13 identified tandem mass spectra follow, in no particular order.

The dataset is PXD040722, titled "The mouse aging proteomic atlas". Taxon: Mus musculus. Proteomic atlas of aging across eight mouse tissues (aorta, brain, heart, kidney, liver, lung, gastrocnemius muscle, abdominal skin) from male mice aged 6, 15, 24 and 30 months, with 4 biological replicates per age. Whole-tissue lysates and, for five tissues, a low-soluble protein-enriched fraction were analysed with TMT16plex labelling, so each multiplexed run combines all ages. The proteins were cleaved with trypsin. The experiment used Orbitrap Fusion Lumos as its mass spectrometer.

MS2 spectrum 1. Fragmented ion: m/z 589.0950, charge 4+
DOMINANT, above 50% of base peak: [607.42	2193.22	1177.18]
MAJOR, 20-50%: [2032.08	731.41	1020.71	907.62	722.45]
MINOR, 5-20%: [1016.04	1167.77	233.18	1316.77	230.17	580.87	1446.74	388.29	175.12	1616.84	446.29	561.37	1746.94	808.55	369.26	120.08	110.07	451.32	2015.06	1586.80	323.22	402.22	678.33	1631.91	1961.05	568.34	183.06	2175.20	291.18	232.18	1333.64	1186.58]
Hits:
1. [+304.2071]-K[+304.2071]AVLFC[+45.9877]LSDDK[+304.2071]R (90%)
Fragment ions: [(175.12, "y1"), (607.42, "y2"), (722.45, "y3"), (1186.58, "y7"), (1333.64, "y8"), (1446.74, "y9"), (1616.84, "y11"), (369.26, "b1^2"), (808.55, "b2"), (907.62, "b3"), (1020.71, "b4"), (1167.77, "b5"), (1316.77, "b6"), (1631.91, "b9"), (1746.94, "b10"), (1177.18, "prec^2"), (120.08, "imm. F")]

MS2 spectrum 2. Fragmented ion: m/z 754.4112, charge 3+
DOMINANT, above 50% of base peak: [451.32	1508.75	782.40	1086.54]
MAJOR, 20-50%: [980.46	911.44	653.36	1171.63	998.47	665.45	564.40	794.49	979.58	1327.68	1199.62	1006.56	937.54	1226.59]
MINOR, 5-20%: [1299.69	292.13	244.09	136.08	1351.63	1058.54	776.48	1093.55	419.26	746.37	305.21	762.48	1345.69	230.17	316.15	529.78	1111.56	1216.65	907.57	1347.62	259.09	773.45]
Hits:
1. (tmtpro)-NAYEESLDQLETLK(tmtpro) (99%)
Fragment ions: [(451.32, "y1"), (564.40, "y2"), (665.45, "y3"), (794.49, "y4"), (907.57, "y5"), (419.26, "b1"), (653.36, "b3"), (782.40, "b4"), (911.44, "b5"), (998.47, "b6"), (1111.56, "b7"), (1226.59, "b8"), (776.48, "y4-18"), (980.46, "b6-18"), (1093.55, "b7-18"), (244.09, "int DQ"), (259.09, "int EE"), (316.15, "int SLD"), (136.08, "imm. Y"), (305.21, "cleaved tag")]

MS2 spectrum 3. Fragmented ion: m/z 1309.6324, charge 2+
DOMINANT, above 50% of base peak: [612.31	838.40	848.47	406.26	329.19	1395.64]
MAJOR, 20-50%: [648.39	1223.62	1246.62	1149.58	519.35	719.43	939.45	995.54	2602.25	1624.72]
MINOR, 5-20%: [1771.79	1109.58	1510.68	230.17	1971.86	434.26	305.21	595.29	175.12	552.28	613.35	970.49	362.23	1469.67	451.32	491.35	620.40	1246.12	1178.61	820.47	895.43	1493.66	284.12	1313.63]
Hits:
1. [+304.2071]-TLEAEFNNPC[+45.9877]PLTPEPGEGPR (90%)
Fragment ions: [(175.12, "y1"), (329.19, "y3"), (612.31, "y6"), (838.40, "y8"), (939.45, "y9"), (1149.58, "y11"), (1395.64, "y13"), (406.26, "b1"), (519.35, "b2"), (648.39, "b3"), (719.43, "b4"), (848.47, "b5"), (995.54, "b6"), (1109.58, "b7"), (1223.62, "b8"), (1469.67, "b10"), (595.29, "y6-17"), (491.35, "a2"), (620.40, "a3"), (820.47, "a5"), (284.12, "int EPG"), (305.21, "cleaved tag")]

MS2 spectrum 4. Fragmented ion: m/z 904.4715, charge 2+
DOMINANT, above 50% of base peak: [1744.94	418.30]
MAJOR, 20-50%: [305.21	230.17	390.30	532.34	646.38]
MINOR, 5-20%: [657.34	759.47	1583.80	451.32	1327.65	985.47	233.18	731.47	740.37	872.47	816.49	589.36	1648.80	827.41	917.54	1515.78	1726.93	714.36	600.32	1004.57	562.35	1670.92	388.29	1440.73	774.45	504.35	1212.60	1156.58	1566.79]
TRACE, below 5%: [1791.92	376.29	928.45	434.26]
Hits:
1. [+304.2071]-LNGGLGTSM[+15.9949]GC[+45.9877]K[+304.2071] (90%)
Fragment ions: [(451.32, "y1"), (600.32, "y2"), (657.34, "y3"), (418.30, "b1"), (532.34, "b2"), (589.36, "b3"), (646.38, "b4"), (759.47, "b5"), (816.49, "b6"), (917.54, "b7"), (1004.57, "b8"), (740.37, "y4-64"), (827.41, "y5-64"), (928.45, "y6-64"), (985.47, "y7-64"), (1212.60, "y10-64"), (390.30, "a1"), (504.35, "a2"), (731.47, "a5"), (872.47, "prec-64^2"), (305.21, "cleaved tag")]

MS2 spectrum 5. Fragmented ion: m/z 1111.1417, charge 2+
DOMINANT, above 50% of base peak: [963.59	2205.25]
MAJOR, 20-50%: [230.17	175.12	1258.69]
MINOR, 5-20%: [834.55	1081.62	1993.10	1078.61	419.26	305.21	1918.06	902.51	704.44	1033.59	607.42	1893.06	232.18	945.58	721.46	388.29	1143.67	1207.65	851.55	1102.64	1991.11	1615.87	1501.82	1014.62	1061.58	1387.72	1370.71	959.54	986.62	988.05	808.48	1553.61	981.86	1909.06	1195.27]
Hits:
1. (tmtpro)-NK(tmtpro)YEDEINK(tmtpro)R (99%)
Fragment ions: [(175.12, "y1"), (607.42, "y2"), (721.46, "y3"), (834.55, "y4"), (963.59, "y5"), (1078.61, "y6"), (1207.65, "y7"), (1370.71, "y8"), (419.26, "b1"), (851.55, "b2"), (1014.62, "b3"), (1143.67, "b4"), (1258.69, "b5"), (1387.72, "b6"), (704.44, "y3-17"), (945.58, "y5-18"), (1061.58, "y6-17"), (986.62, "a3"), (1102.64, "prec-17^2"), (305.21, "cleaved tag")]

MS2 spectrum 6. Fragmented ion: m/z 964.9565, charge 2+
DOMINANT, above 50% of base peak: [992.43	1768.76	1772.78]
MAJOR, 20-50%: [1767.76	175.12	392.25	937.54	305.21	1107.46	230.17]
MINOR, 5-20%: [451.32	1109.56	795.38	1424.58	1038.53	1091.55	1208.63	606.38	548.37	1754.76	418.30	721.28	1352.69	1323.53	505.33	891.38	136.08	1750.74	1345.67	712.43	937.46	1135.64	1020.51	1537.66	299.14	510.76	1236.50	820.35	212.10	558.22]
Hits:
1. [+304.2071]-SLTSEDTAVYYC[+45.9877]AR (90%)
Fragment ions: [(175.12, "y1"), (558.22, "y4"), (721.28, "y5"), (820.35, "y6"), (891.38, "y7"), (992.43, "y8"), (1107.46, "y9"), (1236.50, "y10"), (1323.53, "y11"), (1424.58, "y12"), (1537.66, "y13"), (392.25, "b1"), (505.33, "b2"), (606.38, "b3"), (1038.53, "b7"), (1109.56, "b8"), (1208.63, "b9"), (1020.51, "b7-18"), (1091.55, "b8-18"), (136.08, "imm. Y"), (305.21, "cleaved tag")]

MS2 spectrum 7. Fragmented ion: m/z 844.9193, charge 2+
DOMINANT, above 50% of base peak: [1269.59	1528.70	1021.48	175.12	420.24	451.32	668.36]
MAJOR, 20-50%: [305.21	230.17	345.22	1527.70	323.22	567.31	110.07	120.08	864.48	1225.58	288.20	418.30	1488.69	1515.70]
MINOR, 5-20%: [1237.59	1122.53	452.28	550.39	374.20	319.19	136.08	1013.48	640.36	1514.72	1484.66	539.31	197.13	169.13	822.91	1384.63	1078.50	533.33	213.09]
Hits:
1. [+304.2071]-DFTPVC[+45.9877]TTELGR (90%)
Fragment ions: [(175.12, "y1"), (345.22, "y3"), (1021.48, "y9"), (1122.53, "y10"), (1269.59, "y11"), (420.24, "b1"), (567.31, "b2"), (668.36, "b3"), (864.48, "b5"), (1013.48, "b6"), (1514.72, "b11"), (539.31, "a2"), (640.36, "a3"), (169.13, "int PV-28"), (197.13, "int PV"), (120.08, "imm. F"), (305.21, "cleaved tag")]

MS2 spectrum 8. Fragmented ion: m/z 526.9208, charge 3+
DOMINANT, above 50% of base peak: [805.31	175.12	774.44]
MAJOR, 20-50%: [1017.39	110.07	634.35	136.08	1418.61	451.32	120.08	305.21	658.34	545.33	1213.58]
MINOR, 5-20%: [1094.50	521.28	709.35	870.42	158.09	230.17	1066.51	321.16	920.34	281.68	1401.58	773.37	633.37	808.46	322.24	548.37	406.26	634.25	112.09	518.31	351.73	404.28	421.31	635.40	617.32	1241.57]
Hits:
1. [+304.2071]-TRPDGNC[+45.9877]FYR (90%)
Fragment ions: [(175.12, "y1"), (634.25, "y4"), (805.31, "y6"), (920.34, "y7"), (1017.39, "y8"), (406.26, "b1"), (281.68, "b2^2"), (774.44, "b4"), (1094.50, "b7"), (1241.57, "b8"), (158.09, "y1-17"), (321.16, "y2-17"), (545.33, "b2-17"), (1066.51, "a7"), (1213.58, "a8"), (112.09, "imm. R-17"), (120.08, "imm. F"), (136.08, "imm. Y"), (305.21, "cleaved tag")]

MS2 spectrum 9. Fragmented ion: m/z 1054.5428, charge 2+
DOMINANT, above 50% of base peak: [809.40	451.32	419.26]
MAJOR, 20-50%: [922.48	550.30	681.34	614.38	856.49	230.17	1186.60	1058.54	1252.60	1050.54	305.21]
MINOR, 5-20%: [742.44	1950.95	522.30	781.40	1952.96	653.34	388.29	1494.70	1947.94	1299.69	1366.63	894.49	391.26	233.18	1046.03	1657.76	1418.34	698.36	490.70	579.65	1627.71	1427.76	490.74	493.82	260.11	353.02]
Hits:
1. (tmtpro)-NMMQIQSDNQYK(tmtpro) (99%)
Fragment ions: [(451.32, "y1"), (614.38, "y2"), (742.44, "y3"), (856.49, "y4"), (1058.54, "y6"), (1186.60, "y7"), (1299.69, "y8"), (419.26, "b1"), (550.30, "b2"), (681.34, "b3"), (809.40, "b4"), (922.48, "b5"), (1050.54, "b6"), (1252.60, "b8"), (1366.63, "b9"), (1494.70, "b10"), (1657.76, "b11"), (391.26, "a1"), (522.30, "a2"), (653.34, "a3"), (781.40, "a4"), (894.49, "a5"), (1046.03, "prec-17^2"), (260.11, "int MQ"), (305.21, "cleaved tag")]

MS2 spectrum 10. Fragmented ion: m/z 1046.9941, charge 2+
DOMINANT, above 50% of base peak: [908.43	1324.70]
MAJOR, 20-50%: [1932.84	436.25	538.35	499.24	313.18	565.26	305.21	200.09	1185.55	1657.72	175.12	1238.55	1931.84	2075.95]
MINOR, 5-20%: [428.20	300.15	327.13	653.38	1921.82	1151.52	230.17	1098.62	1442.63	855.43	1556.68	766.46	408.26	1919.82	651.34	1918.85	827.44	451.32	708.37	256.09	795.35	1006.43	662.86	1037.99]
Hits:
1. [+304.2071]-MTNGFSGADLTEIC[+45.9877]QR (90%)
Fragment ions: [(175.12, "y1"), (565.26, "y4"), (795.35, "y6"), (908.43, "y7"), (1151.52, "y10"), (1238.55, "y11"), (1442.63, "y13"), (1556.68, "y14"), (1657.72, "y15"), (436.25, "b1"), (651.34, "b3"), (708.37, "b4"), (855.43, "b5"), (1185.55, "b9"), (1918.85, "b15"), (1006.43, "y8-17"), (408.26, "a1"), (827.44, "a5"), (1037.99, "prec-18^2"), (300.15, "int ADL"), (305.21, "cleaved tag")]

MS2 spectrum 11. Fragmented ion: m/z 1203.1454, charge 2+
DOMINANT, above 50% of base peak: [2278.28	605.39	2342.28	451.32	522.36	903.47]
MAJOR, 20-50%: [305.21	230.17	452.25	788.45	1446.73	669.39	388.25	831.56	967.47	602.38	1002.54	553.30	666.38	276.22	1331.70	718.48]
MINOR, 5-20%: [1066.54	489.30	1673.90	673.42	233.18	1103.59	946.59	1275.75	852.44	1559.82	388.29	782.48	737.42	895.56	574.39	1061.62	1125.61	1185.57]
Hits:
1. (tmtpro)-M(ox)TLADDVTLDDLIM(ox)AK(tmtpro) (99%)
Fragment ions: [(451.32, "y1"), (522.36, "y2"), (669.39, "y3"), (782.48, "y4"), (895.56, "y5"), (1125.61, "y7"), (452.25, "b1"), (553.30, "b2"), (666.38, "b3"), (737.42, "b4"), (852.44, "b5"), (967.47, "b6"), (1066.54, "b7"), (605.39, "y3-64"), (718.48, "y4-64"), (831.56, "y5-64"), (946.59, "y6-64"), (1061.62, "y7-64"), (1275.75, "y9-64"), (489.30, "b2-64"), (602.38, "b3-64"), (673.42, "b4-64"), (788.45, "b5-64"), (903.47, "b6-64"), (1002.54, "b7-64"), (1103.59, "b8-64"), (1331.70, "b10-64"), (1446.73, "b11-64"), (1559.82, "b12-64"), (305.21, "cleaved tag")]

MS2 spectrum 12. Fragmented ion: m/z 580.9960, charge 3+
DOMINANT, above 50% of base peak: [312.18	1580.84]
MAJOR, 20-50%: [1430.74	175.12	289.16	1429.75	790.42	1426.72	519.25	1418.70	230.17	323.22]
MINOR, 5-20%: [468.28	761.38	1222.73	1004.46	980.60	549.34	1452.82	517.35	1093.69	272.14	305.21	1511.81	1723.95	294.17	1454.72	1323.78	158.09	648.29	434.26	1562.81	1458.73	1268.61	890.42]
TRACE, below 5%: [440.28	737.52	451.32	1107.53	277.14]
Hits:
1. (tmtpro)-K(tmtpro)NELETENR (99%)
Fragment ions: [(175.12, "y1"), (289.16, "y2"), (519.25, "y4"), (648.29, "y5"), (761.38, "y6"), (890.42, "y7"), (1004.46, "y8"), (737.52, "b1"), (980.60, "b3"), (1093.69, "b4"), (1222.73, "b5"), (1323.78, "b6"), (1452.82, "b7"), (158.09, "y1-17"), (272.14, "y2-17"), (305.21, "cleaved tag")]

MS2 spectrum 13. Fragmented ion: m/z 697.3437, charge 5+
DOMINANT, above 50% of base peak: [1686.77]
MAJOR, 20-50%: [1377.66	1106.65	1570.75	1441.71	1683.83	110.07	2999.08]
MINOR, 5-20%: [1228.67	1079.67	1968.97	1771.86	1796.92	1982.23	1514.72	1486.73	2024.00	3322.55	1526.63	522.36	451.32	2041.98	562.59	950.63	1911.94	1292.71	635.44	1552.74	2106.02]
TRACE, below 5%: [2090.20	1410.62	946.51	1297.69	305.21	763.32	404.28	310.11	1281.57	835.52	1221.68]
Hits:
1. [+304.2071]-VNK[+304.2071]EC[+45.9877]C[+45.9877]HGDLLEC[+45.9877]ADDRAELAK[+304.2071] (90%)
Fragment ions: [(451.32, "y1"), (522.36, "y2"), (635.44, "y3"), (835.52, "y5"), (1106.65, "y7"), (1221.68, "y8"), (1292.71, "y9"), (1441.71, "y10"), (1570.75, "y11"), (1683.83, "y12"), (1796.92, "y13"), (1911.94, "y14"), (1968.97, "y15"), (2106.02, "y16"), (404.28, "b1"), (950.63, "b3"), (1079.67, "b4"), (1228.67, "b5"), (1377.66, "b6"), (1514.72, "b7"), (1686.77, "b9"), (2041.98, "b12"), (1552.74, "y11-18"), (1486.73, "a7"), (310.11, "int HGD"), (110.07, "imm. H"), (305.21, "cleaved tag")]